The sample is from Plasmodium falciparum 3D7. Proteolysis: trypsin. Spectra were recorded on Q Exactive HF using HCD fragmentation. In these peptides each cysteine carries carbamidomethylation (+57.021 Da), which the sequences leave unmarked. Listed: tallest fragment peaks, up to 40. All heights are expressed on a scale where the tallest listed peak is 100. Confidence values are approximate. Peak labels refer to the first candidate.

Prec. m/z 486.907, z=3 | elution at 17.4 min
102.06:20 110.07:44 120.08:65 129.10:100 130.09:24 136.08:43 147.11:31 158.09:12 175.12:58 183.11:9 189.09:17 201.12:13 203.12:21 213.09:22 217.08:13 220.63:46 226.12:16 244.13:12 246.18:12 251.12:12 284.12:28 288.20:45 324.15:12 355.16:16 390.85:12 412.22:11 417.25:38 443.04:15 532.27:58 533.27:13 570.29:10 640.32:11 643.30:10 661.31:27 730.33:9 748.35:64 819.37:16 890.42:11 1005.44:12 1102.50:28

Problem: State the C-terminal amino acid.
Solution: R, arginine.

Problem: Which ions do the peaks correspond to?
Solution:
y1: 175.12
y2: 288.20
y3: 417.25
y4: 532.27
y5: 661.31
y6: 748.35
y7: 819.37
y8: 890.42
y9: 1005.44
y10: 1102.50
b6: 640.32
y1-NH3: 158.09
y5-H2O: 643.30
y6-H2O: 730.33
a2: 201.12
PDA internal: 284.12
PDAA internal: 355.16
KPDA internal: 412.22
E immonium: 102.06

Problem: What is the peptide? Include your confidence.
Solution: IDKPDAASEDELR
Conf.: 99%
Other candidates: none found

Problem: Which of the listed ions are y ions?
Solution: y1, y2, y3, y4, y5, y6, y7, y8, y9 and y10.

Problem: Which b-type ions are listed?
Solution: b6.

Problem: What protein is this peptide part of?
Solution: Small GTP-binding protein sar1 (PF3D7_0416800, Q8I1S0), residues 131 to 143.